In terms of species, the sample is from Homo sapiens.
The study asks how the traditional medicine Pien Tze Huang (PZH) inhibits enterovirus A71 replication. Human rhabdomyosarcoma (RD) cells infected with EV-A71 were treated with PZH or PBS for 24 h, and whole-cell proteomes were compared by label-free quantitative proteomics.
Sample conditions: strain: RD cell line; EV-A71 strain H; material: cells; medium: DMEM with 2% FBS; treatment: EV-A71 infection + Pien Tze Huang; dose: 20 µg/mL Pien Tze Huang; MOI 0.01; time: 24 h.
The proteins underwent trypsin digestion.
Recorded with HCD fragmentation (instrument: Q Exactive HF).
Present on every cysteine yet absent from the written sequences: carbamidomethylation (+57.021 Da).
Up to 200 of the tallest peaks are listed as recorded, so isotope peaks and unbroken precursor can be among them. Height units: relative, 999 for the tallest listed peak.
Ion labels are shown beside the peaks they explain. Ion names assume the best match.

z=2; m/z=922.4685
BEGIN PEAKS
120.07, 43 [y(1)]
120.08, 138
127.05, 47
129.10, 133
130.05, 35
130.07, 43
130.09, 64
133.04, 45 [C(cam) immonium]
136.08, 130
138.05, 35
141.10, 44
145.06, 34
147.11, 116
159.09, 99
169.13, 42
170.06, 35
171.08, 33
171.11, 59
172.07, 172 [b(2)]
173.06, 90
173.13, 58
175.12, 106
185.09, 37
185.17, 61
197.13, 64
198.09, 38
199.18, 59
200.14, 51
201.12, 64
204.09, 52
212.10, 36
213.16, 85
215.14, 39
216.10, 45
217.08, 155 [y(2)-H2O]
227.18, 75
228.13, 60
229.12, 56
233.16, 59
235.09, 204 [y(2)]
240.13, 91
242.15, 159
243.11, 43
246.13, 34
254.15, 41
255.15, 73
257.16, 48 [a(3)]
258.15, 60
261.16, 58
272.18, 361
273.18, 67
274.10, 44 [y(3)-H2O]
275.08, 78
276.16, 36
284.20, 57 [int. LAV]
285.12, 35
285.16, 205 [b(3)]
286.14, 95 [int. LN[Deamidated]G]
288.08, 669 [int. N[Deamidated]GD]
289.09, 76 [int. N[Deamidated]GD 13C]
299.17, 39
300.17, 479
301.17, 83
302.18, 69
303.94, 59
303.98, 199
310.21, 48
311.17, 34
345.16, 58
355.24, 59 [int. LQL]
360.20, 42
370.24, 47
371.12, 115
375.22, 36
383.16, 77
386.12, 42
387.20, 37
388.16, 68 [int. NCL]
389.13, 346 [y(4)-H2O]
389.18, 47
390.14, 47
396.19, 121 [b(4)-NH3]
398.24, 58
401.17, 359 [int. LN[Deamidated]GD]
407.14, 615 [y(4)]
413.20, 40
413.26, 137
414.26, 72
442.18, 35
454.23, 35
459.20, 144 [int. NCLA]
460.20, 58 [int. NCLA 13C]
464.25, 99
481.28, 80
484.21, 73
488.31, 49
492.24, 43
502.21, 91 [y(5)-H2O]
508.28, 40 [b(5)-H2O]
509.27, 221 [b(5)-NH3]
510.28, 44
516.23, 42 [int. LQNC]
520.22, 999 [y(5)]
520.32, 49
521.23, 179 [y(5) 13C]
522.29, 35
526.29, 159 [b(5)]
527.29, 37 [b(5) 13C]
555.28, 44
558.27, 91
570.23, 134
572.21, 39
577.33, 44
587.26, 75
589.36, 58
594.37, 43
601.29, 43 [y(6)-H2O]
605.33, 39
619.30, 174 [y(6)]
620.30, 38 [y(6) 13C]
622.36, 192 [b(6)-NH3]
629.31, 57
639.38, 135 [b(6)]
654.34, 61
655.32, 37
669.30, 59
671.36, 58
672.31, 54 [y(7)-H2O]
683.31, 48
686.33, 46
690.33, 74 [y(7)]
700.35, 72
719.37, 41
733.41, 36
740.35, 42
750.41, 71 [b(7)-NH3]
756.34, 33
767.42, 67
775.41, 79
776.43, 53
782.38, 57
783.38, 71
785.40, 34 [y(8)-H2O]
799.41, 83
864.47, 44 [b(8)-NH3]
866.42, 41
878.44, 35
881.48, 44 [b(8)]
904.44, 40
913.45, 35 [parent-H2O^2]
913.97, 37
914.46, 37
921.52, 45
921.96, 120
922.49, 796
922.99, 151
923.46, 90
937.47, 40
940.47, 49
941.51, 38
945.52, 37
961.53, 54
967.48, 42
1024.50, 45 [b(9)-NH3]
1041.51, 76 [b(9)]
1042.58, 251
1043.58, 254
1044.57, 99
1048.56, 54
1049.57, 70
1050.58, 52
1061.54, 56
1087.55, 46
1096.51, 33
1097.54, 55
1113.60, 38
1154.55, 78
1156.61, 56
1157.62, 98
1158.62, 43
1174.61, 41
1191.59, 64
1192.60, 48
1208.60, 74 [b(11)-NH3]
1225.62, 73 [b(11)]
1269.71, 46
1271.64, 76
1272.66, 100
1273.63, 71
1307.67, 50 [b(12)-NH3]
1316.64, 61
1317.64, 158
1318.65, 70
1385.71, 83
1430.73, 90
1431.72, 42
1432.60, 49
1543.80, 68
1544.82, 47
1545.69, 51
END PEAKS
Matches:
#1 GNLQLLQNCLAVLN[Deamidated]GDT, probability 98%
Modified residues: deamidation on N14
Molecular formula: C77H130N22O28S
Monoisotopic mass: 1842.9146 Da
Explained intensity: 37%
Bond coverage: 12 of 16
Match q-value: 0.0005
From protein: Sorting nexin-6 (SNX6, Q9UNH7)
Order taken from the database: G1-N2, Q4-L5, Q7-N8, N14-G15